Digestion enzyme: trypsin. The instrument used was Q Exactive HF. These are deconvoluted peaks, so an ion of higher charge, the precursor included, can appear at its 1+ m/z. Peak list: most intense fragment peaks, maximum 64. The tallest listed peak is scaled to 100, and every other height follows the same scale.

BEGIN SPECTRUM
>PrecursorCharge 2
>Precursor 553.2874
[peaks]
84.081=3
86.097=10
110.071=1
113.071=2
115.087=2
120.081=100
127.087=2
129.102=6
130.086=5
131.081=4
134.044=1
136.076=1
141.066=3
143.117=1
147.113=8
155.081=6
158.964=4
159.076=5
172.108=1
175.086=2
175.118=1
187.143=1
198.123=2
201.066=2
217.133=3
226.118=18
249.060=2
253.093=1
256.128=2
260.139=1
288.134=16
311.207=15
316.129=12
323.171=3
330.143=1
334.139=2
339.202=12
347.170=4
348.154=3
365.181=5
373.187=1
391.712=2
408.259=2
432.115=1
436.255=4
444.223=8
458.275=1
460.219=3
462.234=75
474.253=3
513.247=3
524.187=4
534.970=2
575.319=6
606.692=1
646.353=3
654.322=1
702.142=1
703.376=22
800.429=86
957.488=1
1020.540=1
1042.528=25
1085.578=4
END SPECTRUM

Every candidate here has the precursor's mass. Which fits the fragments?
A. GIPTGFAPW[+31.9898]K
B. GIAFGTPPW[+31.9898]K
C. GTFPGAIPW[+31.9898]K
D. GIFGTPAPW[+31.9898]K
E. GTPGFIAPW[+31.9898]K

The answer is GTFPGAIPW[+31.9898]K, option C.

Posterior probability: 90%
Ion assignments: [(147.113, "y1"), (365.181, "y2"), (462.234, "y3"), (575.319, "y4"), (646.353, "y5"), (703.376, "y6"), (800.429, "y7"), (474.253, "y8++"), (159.076, "b2"), (460.219, "b5"), (129.102, "y1-H2O"), (130.086, "y1-NH3"), (347.170, "y2-H2O"), (348.154, "y2-NH3"), (444.223, "y3-H2O"), (141.066, "b2-H2O"), (288.134, "b3-H2O"), (513.247, "b6-H2O"), (131.081, "a2"), (127.087, "internal-PG-CO"), (155.081, "internal-PG"), (226.118, "internal-PGA"), (316.129, "internal-PW[+31.9898]"), (339.202, "internal-PGAI"), (373.187, "internal-FPGA"), (436.255, "internal-PGAIP"), (654.322, "internal-PGAIPW[+31.9898]"), (84.081, "K-NH3 immonium"), (86.097, "L/I immonium"), (120.081, "F immonium")]